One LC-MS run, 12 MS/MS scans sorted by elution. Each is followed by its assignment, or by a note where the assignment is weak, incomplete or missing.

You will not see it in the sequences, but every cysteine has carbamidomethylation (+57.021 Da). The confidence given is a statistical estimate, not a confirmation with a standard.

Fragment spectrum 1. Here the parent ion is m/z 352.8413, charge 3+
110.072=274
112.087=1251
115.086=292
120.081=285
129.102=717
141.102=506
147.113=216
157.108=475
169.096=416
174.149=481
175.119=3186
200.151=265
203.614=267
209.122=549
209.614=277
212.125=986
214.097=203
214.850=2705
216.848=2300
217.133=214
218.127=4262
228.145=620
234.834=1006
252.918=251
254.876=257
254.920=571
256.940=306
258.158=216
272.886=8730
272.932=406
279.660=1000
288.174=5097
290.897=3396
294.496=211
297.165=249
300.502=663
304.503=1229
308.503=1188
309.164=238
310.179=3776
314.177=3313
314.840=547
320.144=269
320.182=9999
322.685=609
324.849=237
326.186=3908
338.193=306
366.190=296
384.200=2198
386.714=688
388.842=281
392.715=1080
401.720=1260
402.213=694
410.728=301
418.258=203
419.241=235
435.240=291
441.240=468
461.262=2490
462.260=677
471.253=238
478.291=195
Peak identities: immonium R-NH3 (112.087), immonium F (120.081), y1-H2O (157.108), y1 (175.119), a2 (200.151), b2 (228.145), y4-NH3^2 (279.660), y4^2 (288.174), b3-H2O (297.165), precursor-H3PO4^3 (320.182), y5-H3PO4^2 (322.685), b4-H3PO4 (384.200), b7-H3PO4^2 (392.715), y7-H3PO4^2 (401.720), y3-NH3 (461.262), y3 (478.291)
Proposed peptide: RASS[+79.9663]PFRR [fairly high, 95%]; else RAS[+79.9663]SPFRR [very low, 5%]
Localization is not certain.
Error: -0.5 ppm | Share of listed intensity explained: 38% | Protein match: Nucleolar and coiled-body phosphoprotein 1 (NOLC1, Q14978) | Observed mass: 1055.502 Da

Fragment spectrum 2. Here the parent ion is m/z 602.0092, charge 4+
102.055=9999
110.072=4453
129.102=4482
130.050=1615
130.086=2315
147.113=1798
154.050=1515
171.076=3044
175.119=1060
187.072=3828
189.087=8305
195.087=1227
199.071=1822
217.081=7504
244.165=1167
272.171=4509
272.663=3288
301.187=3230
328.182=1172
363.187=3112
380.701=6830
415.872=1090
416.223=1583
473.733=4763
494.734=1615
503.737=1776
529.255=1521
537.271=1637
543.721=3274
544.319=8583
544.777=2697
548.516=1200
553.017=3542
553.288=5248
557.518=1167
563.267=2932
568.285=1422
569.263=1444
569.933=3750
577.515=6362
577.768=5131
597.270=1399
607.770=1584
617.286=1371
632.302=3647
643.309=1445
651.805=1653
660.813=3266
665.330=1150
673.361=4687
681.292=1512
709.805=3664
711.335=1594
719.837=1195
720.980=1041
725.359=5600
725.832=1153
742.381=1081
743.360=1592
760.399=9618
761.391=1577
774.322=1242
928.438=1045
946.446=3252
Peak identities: immonium E (102.055), immonium H (110.072), y1-H2O (129.102), y1-NH3 (130.086), y1 (147.113), int EG (187.072), a2 (189.087), b2-H2O (199.071), b2 (217.081), y5^2 (272.663), y3 (301.187), y6-H2O^2 (328.182), b6^2 (363.187), y7^2 (380.701), y9^2 (473.733), y10-H2O^2 (529.255), y5 (544.319), precursor-H3PO4^4 (577.515), precursor-H3PO4^4 M+1 (577.768), b5 (597.270), y13-H3PO4^2 (651.805), y6 (673.361), b12-H3PO4^2 (681.292), b13-H3PO4^2 (709.805), b6 (725.359), y7-H2O (742.381), y7-NH3 (743.360), y7 (760.399), b14-H3PO4^2 (774.322), y9-H2O (928.438), y9 (946.446)
Proposed peptide: SESHRKS[+79.9663]LGS[+79.9663]TEGESESRPGK [low, 60%]; else SESHRKS[+79.9663]LGST[+79.9663]EGESESRPGK [very low, 25%]; else SESHRKSLGS[+79.9663]T[+79.9663]EGESESRPGK [very low, 5%]
Localization is not certain.
Protein match: Regulator of G-protein signaling 14 (RGS14, O43566) | Observed mass: 2404.008 Da

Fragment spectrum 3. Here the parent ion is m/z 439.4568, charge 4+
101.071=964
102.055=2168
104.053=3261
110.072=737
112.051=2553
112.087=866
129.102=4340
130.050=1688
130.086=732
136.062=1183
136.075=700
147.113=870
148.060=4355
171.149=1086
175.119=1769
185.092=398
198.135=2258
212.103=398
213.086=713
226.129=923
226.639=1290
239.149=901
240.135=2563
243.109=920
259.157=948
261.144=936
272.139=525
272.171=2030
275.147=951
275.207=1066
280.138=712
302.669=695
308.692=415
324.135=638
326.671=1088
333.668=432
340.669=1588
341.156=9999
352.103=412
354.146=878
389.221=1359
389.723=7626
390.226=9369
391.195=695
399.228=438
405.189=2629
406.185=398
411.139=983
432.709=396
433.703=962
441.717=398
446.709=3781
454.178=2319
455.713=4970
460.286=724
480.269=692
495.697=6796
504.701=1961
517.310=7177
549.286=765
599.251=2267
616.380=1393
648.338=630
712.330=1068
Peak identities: immonium Q (101.071), immonium E (102.055), immonium M (104.053), immonium H (110.072), immonium R-NH3 (112.087), y1-H2O (129.102), y1-NH3 (130.086), y1 (147.113), b2-NH3 (239.149), int GGQ (243.109), y5^2 (259.157), b5-H3PO4^2 (275.147), y2 (275.207), y6^2 (308.692), b5^2 (324.135), b6-H3PO4^2 (340.669), b7-H3PO4^2 (405.189), b7^2 (454.178), b8-H3PO4^2 (455.713), y4 (460.286), b4 (480.269), b8-H2O^2 (495.697), b8^2 (504.701), y5 (517.310), b5-H3PO4 (549.286), y6 (616.380)
Proposed peptide: VRSHS[+79.9663]METMVGGQKK [fairly high, 95%]; else VRS[+79.9663]HSMETMVGGQKK [very low, 5%]
Localization is not certain.
Error: -1.4 ppm | Share of listed intensity explained: 42% | Protein match: Rap1 GTPase-activating protein 2 (RAP1GAP2, Q684P5) | Observed mass: 1753.798 Da

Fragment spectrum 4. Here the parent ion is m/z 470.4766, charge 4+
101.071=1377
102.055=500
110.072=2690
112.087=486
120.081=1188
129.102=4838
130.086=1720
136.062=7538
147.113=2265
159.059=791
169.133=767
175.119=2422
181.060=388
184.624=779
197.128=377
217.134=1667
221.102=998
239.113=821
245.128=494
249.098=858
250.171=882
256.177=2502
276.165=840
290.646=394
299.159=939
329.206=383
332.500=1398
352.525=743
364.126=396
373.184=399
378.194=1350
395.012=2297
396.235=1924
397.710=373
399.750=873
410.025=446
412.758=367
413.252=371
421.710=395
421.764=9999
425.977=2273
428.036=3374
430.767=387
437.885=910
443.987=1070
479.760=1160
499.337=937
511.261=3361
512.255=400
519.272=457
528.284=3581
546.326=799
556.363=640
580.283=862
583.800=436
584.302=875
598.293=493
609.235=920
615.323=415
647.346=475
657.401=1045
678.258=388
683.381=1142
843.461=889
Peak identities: immonium Q (101.071), immonium H (110.072), immonium R-NH3 (112.087), b2-NH3^2 (120.081), y1-H2O (129.102), y1-NH3 (130.086), y1 (147.113), b2 (256.177), y9^3 (352.525), int QPF (373.184), b4-H3PO4 (396.235), y7-NH3^2 (397.710), y8^2 (479.760), b5-H3PO4 (511.261), y9-H2O^2 (519.272), y9^2 (528.284), y5 (546.326), y10-NH3^2 (583.800), b6-H3PO4 (598.293), b5 (609.235), b6-H2O (678.258), y6 (683.381)
Proposed peptide: RVS[+79.9663]ADSQPFQHGDKVK [high, 99%]
Error: -0.7 ppm | Share of listed intensity explained: 38% | Protein match: E3 ubiquitin-protein ligase MIB2 (MIB2, Q96AX9) | Observed mass: 1877.877 Da

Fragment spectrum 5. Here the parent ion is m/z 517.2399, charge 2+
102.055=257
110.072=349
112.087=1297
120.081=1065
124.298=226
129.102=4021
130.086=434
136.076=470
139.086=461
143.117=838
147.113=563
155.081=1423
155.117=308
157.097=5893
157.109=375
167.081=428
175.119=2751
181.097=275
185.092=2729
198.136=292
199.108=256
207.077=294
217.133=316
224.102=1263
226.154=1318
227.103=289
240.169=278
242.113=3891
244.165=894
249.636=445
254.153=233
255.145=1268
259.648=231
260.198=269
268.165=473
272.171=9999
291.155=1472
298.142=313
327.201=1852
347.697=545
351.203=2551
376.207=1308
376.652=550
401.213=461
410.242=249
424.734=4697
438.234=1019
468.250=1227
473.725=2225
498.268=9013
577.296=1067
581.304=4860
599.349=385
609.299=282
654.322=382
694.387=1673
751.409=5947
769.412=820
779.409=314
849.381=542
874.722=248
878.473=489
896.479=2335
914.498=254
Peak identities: immonium E (102.055), immonium R-NH3 (112.087), int PG (155.081), a2 (157.097), y1-H2O (157.109), b2-H2O (167.081), y1 (175.119), b2 (185.092), int PE-CO (199.108), b3-H2O (224.102), int PE (227.103), b3 (242.113), y4^2 (249.636), y2-NH3 (255.145), int PGL (268.165), y2 (272.171), y5-H3PO4^2 (291.155), y6-H3PO4^2 (347.697), y7-H3PO4^2 (376.207), y3 (401.213), y8-H3PO4^2 (424.734), b5-H3PO4 (438.234), precursor-H3PO4^2 (468.250), y8^2 (473.725), y4 (498.268), y5-H3PO4 (581.304), y6-H3PO4 (694.387), y7-H3PO4 (751.409), y7 (849.381)
Proposed peptide: SPGLT[+79.9663]PEPR [high, 99%]
Error: +1.1 ppm | Share of listed intensity explained: 73% | Protein match: P-selectin glycoprotein ligand 1 (SELPLG, Q14242) | Observed mass: 1032.465 Da

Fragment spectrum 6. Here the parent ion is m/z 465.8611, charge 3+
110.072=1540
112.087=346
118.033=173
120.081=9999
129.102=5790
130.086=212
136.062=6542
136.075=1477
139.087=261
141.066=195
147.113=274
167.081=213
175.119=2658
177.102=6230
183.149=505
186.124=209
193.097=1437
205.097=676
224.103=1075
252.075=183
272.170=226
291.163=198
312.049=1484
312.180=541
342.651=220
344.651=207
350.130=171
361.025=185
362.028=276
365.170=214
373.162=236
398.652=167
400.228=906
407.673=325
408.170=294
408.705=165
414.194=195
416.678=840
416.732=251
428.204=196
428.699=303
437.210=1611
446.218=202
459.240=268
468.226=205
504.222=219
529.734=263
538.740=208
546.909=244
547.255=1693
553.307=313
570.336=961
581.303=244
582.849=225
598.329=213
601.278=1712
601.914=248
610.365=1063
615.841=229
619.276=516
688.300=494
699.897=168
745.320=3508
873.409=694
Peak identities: immonium H (110.072), immonium R-NH3 (112.087), immonium F (120.081), immonium Y (136.075), y1 (175.119), a2 (177.102), int KG (186.124), b2 (205.097), y2 (312.180), y5-H3PO4^2 (344.651), y6-H3PO4^2 (373.162), y7-H3PO4^2 (437.210), y3 (459.240), y9-H3PO4^2 (547.255), y4 (619.276), y5-H3PO4 (688.300), y6-H3PO4 (745.320), y7-H3PO4 (873.409)
Proposed peptide: GFGYKGS[+79.9663]CFHR [high, 99%]
Error: +1.7 ppm | Share of listed intensity explained: 52% | Protein match: Peptidyl-prolyl cis-trans isomerase A (PPIA, P62937) | Observed mass: 1394.561 Da

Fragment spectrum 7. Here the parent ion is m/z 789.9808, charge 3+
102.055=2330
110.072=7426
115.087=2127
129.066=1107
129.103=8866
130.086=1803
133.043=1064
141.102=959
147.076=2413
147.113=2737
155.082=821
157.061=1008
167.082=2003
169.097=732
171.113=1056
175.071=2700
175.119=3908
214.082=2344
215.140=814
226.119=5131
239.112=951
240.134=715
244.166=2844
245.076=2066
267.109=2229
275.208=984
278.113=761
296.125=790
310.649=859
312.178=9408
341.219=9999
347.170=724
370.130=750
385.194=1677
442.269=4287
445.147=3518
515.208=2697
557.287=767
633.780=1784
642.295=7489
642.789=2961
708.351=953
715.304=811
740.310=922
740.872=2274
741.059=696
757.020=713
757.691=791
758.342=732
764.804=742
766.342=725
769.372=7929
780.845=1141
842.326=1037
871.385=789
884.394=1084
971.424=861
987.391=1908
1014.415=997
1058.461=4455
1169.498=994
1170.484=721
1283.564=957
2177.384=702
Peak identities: y1-H2O (129.103), y1-NH3 (130.086), immonium C(cam) (133.043), a2 (147.076), y1 (147.113), b2-H2O (157.061), y3^2 (171.113), b2 (175.071), b3-H2O (214.082), int PQ (226.119), y2 (244.166), y3 (341.219), y7^2 (385.194), y4 (442.269), int PQSSD (515.208), y5 (557.287), y12-NH3^2 (633.780), y12^2 (642.295), y7 (769.372), y8 (884.394), y9 (971.424), b11-H3PO4 (987.391), y10 (1058.461), y11-NH3 (1169.498), y12 (1283.564)
Proposed peptide: SSGSSGCPS[+79.9663]PTPQSSDPDDTPPK [medium, 70%]; else SSGSS[+79.9663]GCPSPTPQSSDPDDTPPK [very low, 10%]; else SSGSSGCPSPT[+79.9663]PQSSDPDDTPPK [very low, 10%]; else SSGS[+79.9663]SGCPSPTPQSSDPDDTPPK [very low, 5%]
Localization is not certain.
Protein match: Chromobox protein homolog 6 (CBX6, O95503) | Observed mass: 2366.921 Da

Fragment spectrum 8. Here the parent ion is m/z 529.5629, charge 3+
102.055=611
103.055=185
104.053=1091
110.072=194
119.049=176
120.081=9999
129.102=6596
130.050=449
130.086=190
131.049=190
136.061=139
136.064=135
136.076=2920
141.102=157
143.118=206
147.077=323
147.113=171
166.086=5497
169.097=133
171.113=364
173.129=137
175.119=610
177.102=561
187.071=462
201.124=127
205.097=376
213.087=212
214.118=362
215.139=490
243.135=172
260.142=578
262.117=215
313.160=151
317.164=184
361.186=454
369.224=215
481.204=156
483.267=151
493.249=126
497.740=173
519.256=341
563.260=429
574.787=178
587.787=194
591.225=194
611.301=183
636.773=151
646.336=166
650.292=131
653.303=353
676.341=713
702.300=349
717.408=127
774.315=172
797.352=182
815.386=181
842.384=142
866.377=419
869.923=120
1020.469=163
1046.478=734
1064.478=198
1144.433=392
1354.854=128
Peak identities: immonium E (102.055), immonium M (104.053), immonium F (120.081), immonium Y (136.076), y1 (166.086), int GF-CO (177.102), int GE (187.071), int GF (205.097), b2 (260.142), int GFG (262.117), b3 (317.164), b10-H3PO4^2 (563.260), b6 (650.292), y6-H3PO4 (676.341), b12-H2O^2 (702.300), y6 (774.315)
Proposed peptide: MKGFGEYSRS[+79.9663]PTF [fairly high, 85%]; else MKGFGEYS[+79.9663]RSPTF [very low, 10%]
Localization is not certain.
Error: +2.0 ppm | Share of listed intensity explained: 58% | Protein match: BRCA1-A complex subunit Abraxas 1 (ABRAXAS1, Q6UWZ7) | Observed mass: 1585.667 Da

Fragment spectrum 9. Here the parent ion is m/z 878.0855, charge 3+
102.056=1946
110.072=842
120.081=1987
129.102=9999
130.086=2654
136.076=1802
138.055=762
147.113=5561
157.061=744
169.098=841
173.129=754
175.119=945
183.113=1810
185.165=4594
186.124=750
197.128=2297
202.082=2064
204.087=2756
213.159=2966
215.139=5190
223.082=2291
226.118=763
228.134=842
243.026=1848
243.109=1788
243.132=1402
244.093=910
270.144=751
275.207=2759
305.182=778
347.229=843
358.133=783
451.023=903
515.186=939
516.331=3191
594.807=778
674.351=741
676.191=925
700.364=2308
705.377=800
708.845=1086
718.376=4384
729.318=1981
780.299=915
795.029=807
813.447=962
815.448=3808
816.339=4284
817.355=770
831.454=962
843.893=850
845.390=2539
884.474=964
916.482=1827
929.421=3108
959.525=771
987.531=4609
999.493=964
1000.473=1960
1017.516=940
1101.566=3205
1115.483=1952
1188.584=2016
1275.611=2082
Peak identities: immonium F (120.081), y1-H2O (129.102), y1-NH3 (130.086), y1 (147.113), a2 (185.165), int NS (202.082), b2 (213.159), int NQ (243.109), int QD (244.093), y3 (347.229), int NQD (358.133), b4 (516.331), b11^2 (594.807), y7-H3PO4 (718.376), y6 (729.318), b7 (815.448), y7 (816.339), y8-H3PO4 (831.454), b16-NH3^2 (843.893), b8 (916.482), y8 (929.421), a9 (959.525), b9 (987.531), y9 (1000.473), y10-H3PO4 (1017.516), b10 (1101.566), y10 (1115.483), b11 (1188.584), b12 (1275.611)
Proposed peptide: VLFRPSDTANSSNQDALSSNT[+79.9663]SLK [low, 50%]; else VLFRPSDTANSSNQDALSS[+79.9663]NTSLK [very low, 35%]; else something else [very low, 15%]
Localization is not certain.
Protein match: ER membrane protein complex subunit 5 (MMGT1, Q8N4V1) | Observed mass: 2631.235 Da

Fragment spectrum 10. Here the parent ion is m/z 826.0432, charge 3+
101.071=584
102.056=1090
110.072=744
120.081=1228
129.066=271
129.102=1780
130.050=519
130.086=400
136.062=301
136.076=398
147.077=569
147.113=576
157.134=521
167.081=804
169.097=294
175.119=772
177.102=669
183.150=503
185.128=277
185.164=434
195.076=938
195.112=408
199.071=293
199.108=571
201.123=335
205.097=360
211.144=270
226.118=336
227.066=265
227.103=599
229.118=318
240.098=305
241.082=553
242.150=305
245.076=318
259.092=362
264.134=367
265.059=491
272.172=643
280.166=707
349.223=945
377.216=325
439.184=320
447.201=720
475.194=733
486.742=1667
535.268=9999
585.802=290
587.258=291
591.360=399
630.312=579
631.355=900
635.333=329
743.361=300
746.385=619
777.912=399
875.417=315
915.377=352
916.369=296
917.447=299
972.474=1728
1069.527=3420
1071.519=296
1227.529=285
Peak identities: immonium Q (101.071), immonium E (102.056), int AG (129.066), a2 (157.134), y1 (175.119), int PL-CO (183.150), b2 (185.128), int PP (195.112), int PE-CO (199.108), int PL (211.144), int ED-H2O (227.066), int PE (227.103), int LQ (242.150), int ED (245.076), int PS[+79.9663] (265.059), int PPED (439.184), int PS[+79.9663]PL (475.194), y10^2 (486.742), y11^2 (535.268), b5 (587.258), y7 (631.355), y8 (746.385), y9 (875.417), b8-H2O (915.377), b8-NH3 (916.369), y10 (972.474), y11 (1069.527)
Proposed peptide: ALQNCCSVPS[+79.9663]PLPPEDAGTGGLR [medium, 80%]; else ALQNCCS[+79.9663]VPSPLPPEDAGTGGLR [very low, 10%]
Localization is not certain.
Protein match: Phostensin (PPP1R18, Q6NYC8) | Observed mass: 2475.108 Da

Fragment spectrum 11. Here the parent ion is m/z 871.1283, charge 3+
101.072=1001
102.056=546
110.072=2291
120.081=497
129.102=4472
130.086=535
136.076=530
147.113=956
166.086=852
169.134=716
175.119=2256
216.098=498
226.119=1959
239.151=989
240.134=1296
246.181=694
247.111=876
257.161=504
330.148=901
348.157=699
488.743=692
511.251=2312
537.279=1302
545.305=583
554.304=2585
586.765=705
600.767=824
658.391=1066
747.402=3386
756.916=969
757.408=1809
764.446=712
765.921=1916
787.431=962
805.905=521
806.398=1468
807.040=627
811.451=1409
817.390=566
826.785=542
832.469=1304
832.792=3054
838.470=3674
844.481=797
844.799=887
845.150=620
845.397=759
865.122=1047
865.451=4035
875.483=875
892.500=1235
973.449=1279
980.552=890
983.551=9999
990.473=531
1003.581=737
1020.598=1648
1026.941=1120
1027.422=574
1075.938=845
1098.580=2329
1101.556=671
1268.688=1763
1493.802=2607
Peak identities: a1 (101.072), immonium E (102.056), y1 (175.119), b2 (216.098), int PQ (226.119), int QK (257.161), int PQGLD (511.251), y4 (545.305), b5-H3PO4 (554.304), y5 (658.391), y13^2 (747.402), b7-H3PO4 (764.446), b14-H3PO4^2 (765.921), y6 (787.431), b14-H2O^2 (805.905), b14-NH3^2 (806.398), y14^2 (811.451), precursor-H3PO4^3 (838.470), b7-NH3 (845.397), precursor-H2O^3 (865.122), precursor-NH3^3 (865.451), y15^2 (875.483), b8-H3PO4 (892.500), b8-NH3 (973.449), y17^2 (980.552), y8 (983.551), b8 (990.473), b9-H3PO4 (1020.598), y9 (1098.580), b9-NH3 (1101.556), y11 (1268.688), y13 (1493.802)
Proposed peptide: QSRIS[+79.9663]PIQKPQGLDPVEILQER [fairly high, 95%]; else QS[+79.9663]RISPIQKPQGLDPVEILQER [very low, 5%]
Localization is not certain.
Error: +3.8 ppm | Share of listed intensity explained: 62% | Protein match: SWI/SNF-related matrix-associated actin-dependent regulator of chromatin subfamily A member 2 (SMARCA2, P51531) | Observed mass: 2610.363 Da

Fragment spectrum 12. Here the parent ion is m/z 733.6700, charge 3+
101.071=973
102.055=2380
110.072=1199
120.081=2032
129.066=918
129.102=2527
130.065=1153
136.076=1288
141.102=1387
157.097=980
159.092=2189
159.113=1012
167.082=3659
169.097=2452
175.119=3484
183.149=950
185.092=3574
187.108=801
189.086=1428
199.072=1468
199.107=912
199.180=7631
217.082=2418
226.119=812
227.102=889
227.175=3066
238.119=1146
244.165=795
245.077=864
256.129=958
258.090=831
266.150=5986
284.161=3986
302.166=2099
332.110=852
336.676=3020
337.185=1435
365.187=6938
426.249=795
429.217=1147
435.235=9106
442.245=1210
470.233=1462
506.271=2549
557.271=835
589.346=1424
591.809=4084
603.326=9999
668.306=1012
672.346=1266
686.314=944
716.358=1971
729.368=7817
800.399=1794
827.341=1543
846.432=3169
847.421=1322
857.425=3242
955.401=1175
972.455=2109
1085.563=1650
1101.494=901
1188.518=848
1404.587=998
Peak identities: immonium Q (101.071), immonium F (120.081), y1 (175.119), a2 (185.092), y5 (589.346), y11^2 (591.809), y7 (846.432), y10 (1085.563)
Proposed peptide: [-17.0265]-QTSPTPAS[+79.9663]PSPPAAPCPFVAR [very low, 35%]; else [-17.0265]-QTSPTPASPS[+79.9663]PPAAPCPFVAR [very low, 20%]; else [-17.0265]-QTSPT[+79.9663]PASPSPPAAPCPFVAR [very low, 15%]; else [-17.0265]-QTS[+79.9663]PTPASPSPPAAPCPFVAR [very low, 10%]; else something else [very low, 20%]
Localization is not certain.
Protein match: Transmembrane protein 131 (TMEM131, Q92545) | Observed mass: 2197.988 Da

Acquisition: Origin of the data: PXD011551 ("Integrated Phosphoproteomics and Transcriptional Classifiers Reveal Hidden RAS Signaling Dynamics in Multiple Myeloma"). Organism: Homo sapiens. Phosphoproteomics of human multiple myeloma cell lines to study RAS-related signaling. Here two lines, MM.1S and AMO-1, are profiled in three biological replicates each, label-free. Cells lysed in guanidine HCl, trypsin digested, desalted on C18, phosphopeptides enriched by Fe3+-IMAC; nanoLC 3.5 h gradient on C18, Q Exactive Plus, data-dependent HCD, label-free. The sample: health: multiple myeloma; strain: AMO-1; extract: phosphopeptide enrichment (Fe3+-IMAC). Peptides were produced with trypsin as the protease. Mass spectrometer: Q Exactive Plus. Fragmentation method: HCD.